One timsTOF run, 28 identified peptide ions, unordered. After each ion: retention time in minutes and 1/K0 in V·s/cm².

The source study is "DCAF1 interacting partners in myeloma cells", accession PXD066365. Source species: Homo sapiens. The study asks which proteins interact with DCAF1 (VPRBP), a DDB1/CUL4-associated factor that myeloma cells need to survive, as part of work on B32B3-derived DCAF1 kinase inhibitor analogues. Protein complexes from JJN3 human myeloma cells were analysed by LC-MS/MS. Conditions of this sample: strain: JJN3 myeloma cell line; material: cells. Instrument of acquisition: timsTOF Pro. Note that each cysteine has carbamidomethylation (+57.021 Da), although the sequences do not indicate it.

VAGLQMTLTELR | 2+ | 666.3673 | 87.8 min | 0.944
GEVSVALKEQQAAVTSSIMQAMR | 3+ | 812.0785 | 96.3 min | 1.072
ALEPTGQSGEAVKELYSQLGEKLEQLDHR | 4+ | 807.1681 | 101.2 min | 1.005
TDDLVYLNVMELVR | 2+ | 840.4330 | 109.8 min | 1.085
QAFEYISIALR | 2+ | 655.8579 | 93.6 min | 0.947
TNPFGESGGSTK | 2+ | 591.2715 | 35.8 min | 0.860
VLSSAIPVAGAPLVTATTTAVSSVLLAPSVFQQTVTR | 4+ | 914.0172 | 118.9 min | 1.169
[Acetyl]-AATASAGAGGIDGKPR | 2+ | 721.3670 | 42.9 min | 1.073
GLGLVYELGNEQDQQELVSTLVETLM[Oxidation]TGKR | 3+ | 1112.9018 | 113.0 min | 1.201
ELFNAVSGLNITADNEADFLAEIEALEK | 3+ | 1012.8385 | 117.4 min | 1.141
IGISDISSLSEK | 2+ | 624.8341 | 77.6 min | 0.916
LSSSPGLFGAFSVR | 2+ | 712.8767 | 93.0 min | 0.978
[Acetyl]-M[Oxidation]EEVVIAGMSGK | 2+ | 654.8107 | 80.4 min | 0.976
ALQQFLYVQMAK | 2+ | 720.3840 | 89.2 min | 0.999
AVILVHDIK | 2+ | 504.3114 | 49.0 min | 0.847
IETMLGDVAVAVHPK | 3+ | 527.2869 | 80.5 min | 0.865
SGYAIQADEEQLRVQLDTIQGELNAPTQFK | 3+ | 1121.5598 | 105.8 min | 1.091
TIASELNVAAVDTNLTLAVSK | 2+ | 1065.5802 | 101.6 min | 1.223
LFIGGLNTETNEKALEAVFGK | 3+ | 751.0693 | 102.1 min | 0.934
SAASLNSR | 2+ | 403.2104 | 52.5 min | 0.736
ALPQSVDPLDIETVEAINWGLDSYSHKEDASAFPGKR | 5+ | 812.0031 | 106.2 min | 1.007
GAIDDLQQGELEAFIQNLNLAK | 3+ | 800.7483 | 113.0 min | 0.999
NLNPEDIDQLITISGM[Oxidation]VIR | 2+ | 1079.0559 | 109.3 min | 1.200
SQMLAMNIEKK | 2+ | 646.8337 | 48.7 min | 0.966
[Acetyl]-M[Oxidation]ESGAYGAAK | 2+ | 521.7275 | 36.7 min | 0.865
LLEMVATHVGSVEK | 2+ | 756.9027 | 67.0 min | 1.055
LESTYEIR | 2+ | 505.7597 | 45.9 min | 0.820
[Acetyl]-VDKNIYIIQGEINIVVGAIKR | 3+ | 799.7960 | 113.0 min | 1.027